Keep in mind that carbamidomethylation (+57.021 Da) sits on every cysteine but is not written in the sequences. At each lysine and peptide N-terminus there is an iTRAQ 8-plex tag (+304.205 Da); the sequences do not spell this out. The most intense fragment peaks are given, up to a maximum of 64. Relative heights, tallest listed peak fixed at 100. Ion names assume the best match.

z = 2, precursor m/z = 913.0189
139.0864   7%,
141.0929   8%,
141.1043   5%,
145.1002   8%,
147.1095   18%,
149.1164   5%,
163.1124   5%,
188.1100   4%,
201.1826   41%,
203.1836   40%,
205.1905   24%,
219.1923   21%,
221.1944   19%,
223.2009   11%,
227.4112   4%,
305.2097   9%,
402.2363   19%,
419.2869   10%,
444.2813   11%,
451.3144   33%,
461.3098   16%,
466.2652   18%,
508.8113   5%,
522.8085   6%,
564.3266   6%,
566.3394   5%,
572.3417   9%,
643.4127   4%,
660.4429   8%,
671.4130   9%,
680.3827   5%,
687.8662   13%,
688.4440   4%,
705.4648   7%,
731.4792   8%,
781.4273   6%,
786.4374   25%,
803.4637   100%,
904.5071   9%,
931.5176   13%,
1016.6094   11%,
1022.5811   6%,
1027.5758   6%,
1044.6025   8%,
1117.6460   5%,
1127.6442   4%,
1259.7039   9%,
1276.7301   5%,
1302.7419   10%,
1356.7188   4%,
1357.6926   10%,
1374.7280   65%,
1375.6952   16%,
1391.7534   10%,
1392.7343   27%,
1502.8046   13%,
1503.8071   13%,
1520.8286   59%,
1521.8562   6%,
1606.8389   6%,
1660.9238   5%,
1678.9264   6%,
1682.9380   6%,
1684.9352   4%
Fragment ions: {"451.31": "y1 +K", "566.34": "y2 +D", "680.38": "y3 +N", "781.43": "y4 +T", "1022.58": "y6 +QL", "461.31": "b1 +R", "688.44": "b3 +QV", "803.46": "b4 +D", "931.52": "b5 +Q", "466.27": "b5++", "1044.60": "b6 +L", "522.81": "b6++", "1259.70": "b8 +TN", "1374.73": "b9 +D", "687.87": "b9++", "572.34": "b2-NH3", "671.41": "b3-NH3", "786.44": "b4-NH3", "1027.58": "b6-NH3", "1127.64": "b7-H2O", "564.33": "b7-H2O++", "1356.72": "b9-H2O", "1357.69": "b9-NH3", "660.44": "a3", "1016.61": "a6", "904.51": "precursor-NH3++", "305.21": "cleaved tag"}
Best hit: RQVDQLTNDK
Certainty: near certain
Molecular formula: C63[13C]14H133N23[15N]2O25 | Precursor mass error: -4.5 ppm | Share of listed intensity explained: 47% | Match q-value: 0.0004 | From protein: Vimentin (VIM, A0A8C2RW95) | Protein positions: 173-182 | Protein's organism: Capra hircus | Order not fixed by the main ion series: Q2-V3

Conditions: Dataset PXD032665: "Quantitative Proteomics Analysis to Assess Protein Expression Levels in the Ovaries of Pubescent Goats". The sample originates from Capra hircus. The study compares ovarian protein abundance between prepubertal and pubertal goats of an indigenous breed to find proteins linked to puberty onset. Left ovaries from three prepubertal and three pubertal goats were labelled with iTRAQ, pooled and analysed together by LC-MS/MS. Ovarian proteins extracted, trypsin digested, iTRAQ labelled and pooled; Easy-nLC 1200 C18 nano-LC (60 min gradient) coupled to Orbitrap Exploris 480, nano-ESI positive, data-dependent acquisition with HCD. Conditions of this sample: strain: Anhui white goat; material: ovary; itraq mix: prepubertal and pubertal ovaries. The protease used was trypsin.